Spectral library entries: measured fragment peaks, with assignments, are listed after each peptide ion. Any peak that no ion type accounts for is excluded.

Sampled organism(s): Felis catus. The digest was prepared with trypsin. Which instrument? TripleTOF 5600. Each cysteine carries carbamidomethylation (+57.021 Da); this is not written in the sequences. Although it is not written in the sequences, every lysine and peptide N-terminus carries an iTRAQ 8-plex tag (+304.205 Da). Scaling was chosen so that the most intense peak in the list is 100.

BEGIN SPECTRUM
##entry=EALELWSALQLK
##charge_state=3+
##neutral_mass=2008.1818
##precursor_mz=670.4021
# m/e, int, ion
159.0934, 51, W immonium
305.2102, 25, cleaved tag
434.2566, 31, b(1)
451.3166, 100, y(1)
477.2886, 14, a(2)
505.3011, 17, b(2)
564.3956, 59, y(2)
618.3712, 27, b(3)
675.4293, 13, y(3)-NH3
692.4642, 11, y(3)
747.4195, 49, b(4)
860.4888, 54, b(5)
1115.5972, 12, b(7)-H2O
END SPECTRUM
Certainty: secure

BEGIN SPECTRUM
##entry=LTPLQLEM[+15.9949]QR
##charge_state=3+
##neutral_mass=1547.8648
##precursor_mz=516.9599
# m/e, int, ion
158.0896, 14, y(1)-NH3
175.1179, 59, y(1)
286.1499, 11, y(2)-NH3
303.1733, 15, y(2)
305.2089, 14, cleaved tag
339.2031, 11, internal PLQ
386.2148, 18, y(3)-CH4SO
450.2168, 12, y(3)
501.3301, 100, b(2)-H2O
519.3358, 55, b(2)
579.2426, 13, y(4)
692.3447, 11, y(5)
869.4792, 11, y(7)-CH4SO
END SPECTRUM
Certainty: secure

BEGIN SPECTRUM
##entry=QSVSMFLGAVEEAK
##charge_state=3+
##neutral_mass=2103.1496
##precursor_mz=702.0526
# m/e, int, ion
104.0532, 7, M immonium
143.1151, 8, internal LG-CO
171.1127, 12, internal LG
259.0923, 6, internal EE
305.2084, 14, cleaved tag
405.2765, 6, a(1)
433.2647, 45, b(1)
451.3118, 51, y(1)
502.2927, 10, b(2)-H2O
520.2993, 19, b(2)
522.3530, 42, y(2)
591.3657, 6, a(3)
601.3597, 10, b(3)-H2O
619.3705, 25, b(3)
633.3846, 6, y(3)-H2O
651.3866, 24, y(3)
688.3890, 10, b(4)-H2O
706.3982, 62, b(4)
762.4144, 6, y(4)-H2O
780.4283, 26, y(4)
819.4265, 12, b(5)-H2O
837.4341, 88, b(5)
879.5035, 8, y(5)
984.5162, 100, b(6)
1007.5638, 6, y(7)
1097.5889, 8, b(7)
1154.6195, 9, b(8)
1225.6624, 14, b(9)
END SPECTRUM
Certainty: secure

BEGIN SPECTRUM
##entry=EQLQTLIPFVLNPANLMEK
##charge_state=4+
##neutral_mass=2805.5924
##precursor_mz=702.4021
# m/e, int, ion
434.2451, 77, b(1)
451.3145, 67, y(1)
562.3068, 100, b(2)
580.3611, 58, y(2)
647.3921, 17, a(3)
675.3918, 67, b(3)
711.4077, 55, y(3)
803.4499, 52, b(4)
876.5026, 11, a(5)
886.4866, 39, b(5)-H2O
904.4906, 85, b(5)
938.5357, 18, y(5)
1000.5577, 13, b(6)-NH3
1017.5847, 70, b(6)
1106.6135, 45, y(7)
1130.6547, 36, b(7)
END SPECTRUM
Certainty: secure